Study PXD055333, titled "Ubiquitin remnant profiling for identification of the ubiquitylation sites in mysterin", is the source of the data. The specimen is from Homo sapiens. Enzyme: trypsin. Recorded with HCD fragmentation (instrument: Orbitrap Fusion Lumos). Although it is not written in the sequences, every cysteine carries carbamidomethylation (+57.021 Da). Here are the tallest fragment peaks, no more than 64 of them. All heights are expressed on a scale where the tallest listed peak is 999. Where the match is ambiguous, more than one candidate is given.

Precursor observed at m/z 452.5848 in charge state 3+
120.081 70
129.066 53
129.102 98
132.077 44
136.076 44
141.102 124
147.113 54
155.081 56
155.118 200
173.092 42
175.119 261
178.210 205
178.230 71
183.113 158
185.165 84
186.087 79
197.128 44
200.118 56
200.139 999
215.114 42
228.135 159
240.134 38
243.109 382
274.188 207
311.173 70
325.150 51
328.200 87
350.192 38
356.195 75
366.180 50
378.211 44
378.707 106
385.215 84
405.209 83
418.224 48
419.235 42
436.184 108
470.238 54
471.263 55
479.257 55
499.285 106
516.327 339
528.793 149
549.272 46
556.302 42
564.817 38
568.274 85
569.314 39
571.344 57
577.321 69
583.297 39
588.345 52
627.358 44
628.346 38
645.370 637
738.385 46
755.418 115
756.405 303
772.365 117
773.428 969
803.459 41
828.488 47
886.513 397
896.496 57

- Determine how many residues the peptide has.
  11 amino acid residues.

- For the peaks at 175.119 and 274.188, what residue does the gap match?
  Between the peaks lies a gap of 99.069, matching valine (V), for which the residue mass is 99.068.

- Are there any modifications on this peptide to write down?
  Yes, the peptide is modified: a diglycine remnant of ubiquitin on K9.

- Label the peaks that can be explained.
    175.12 y1
  274.19 y2
  516.33 y3
  645.37 y4
  773.43 y5
  886.51 y6
  564.82 y9²⁺
  228.14 b2
  470.24 b5
  627.36 y4-H2O
  628.35 y4-NH3
  755.42 y5-H2O
  756.41 y5-NH3
  378.21 y5-H2O²⁺
  378.71 y5-NH3²⁺
  556.30 y9-NH3²⁺
  325.15 b4-NH3
  200.14 a2
  186.09 internal GQ
  243.11 internal GGQ
  356.20 internal IGGQ

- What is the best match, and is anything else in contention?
  1) NIGGQIQEK[GG]VR, 99%

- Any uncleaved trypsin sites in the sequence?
  No, none.

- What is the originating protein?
  Protein unc-45 homolog A (UNC45A, Q9H3U1), residues 134 to 144.

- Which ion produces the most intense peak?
  The peak at m/z 200.139 belongs to a2, i.e. the first 2 residues (NI), charge 1+, minus CO.